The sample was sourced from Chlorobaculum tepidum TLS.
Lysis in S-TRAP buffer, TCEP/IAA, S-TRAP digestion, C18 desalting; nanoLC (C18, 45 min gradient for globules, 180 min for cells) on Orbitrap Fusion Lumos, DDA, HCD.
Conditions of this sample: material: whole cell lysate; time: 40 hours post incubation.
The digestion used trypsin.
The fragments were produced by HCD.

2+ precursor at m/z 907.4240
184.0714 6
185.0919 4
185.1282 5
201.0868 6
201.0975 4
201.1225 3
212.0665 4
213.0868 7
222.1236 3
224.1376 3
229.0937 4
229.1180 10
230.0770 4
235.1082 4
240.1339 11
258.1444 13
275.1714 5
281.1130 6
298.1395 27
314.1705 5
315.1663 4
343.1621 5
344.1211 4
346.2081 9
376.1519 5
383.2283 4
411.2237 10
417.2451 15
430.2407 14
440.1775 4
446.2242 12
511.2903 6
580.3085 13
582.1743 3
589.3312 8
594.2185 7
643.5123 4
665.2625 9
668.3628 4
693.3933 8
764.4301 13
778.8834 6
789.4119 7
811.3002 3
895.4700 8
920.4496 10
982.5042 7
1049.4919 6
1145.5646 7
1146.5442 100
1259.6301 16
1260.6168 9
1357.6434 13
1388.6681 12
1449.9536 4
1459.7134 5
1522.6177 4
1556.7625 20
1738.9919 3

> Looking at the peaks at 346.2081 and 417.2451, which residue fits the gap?
Here the gap is 71.0370, a match for alanine (A) with its residue mass of 71.0371.

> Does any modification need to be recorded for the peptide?
Negative.

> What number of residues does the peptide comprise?
16 residues long.

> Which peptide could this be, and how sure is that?
  LDNNPDYSMALYAAQK (prob. 0.99)

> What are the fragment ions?
417.2451 y4
580.3085 y5
764.4301 y7
1357.6434 y12
258.1444 y2-NH3
229.1180 b2
346.2081 y3
665.2625 internal PDYSMA
693.3933 y6
895.4700 y8
982.5042 y9
1145.5646 y10
594.2185 internal PDYSM
343.1621 b3
275.1714 y2
376.1519 internal PDY
440.1775 b4-NH3
344.1211 internal DNN
315.1663 a3
201.1225 a2

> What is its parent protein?
Lipoprotein, putative (CT0711, Q8KEH8), residues 88 to 103.

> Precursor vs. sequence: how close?
The calculated m/z is 907.4249, so the error is -1.0 ppm.

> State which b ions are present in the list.
b2 and b3.